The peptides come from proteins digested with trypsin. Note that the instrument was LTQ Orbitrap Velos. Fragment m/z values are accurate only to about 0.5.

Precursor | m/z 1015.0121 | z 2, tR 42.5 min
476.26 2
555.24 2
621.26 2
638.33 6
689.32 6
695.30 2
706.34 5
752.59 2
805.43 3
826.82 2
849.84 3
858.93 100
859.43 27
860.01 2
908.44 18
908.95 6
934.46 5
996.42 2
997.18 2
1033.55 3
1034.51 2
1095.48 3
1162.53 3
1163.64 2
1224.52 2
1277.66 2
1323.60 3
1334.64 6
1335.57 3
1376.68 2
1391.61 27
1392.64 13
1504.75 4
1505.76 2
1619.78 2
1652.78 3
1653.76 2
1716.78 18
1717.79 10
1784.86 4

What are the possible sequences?
VNVPDIGGDEVEVTEVMVK
Match probability: 99%
Lower-ranked matches: none in contention

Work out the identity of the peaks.
476.26 (y4), 621.26 (b6-NH3), 638.33 (b6), 689.32 (y6-NH3), 695.30 (b7), 706.34 (y6), 805.43 (y7), 849.84 (y16-H2O++), 858.93 (y16++), 908.44 (y17++), 934.46 (y8), 996.42 (b10), 1033.55 (y9), 1034.51 (y9 M+1), 1095.48 (b11), 1162.53 (y10), 1163.64 (y10 M+1), 1224.52 (b12), 1277.66 (y11), 1323.60 (b13), 1334.64 (y12), 1335.57 (y12 M+1), 1391.61 (y13), 1392.64 (y13 M+1), 1504.75 (y14), 1505.76 (y14 M+1), 1619.78 (y15), 1652.78 (b16), 1653.76 (b16 M+1), 1716.78 (y16), 1717.79 (y16 M+1)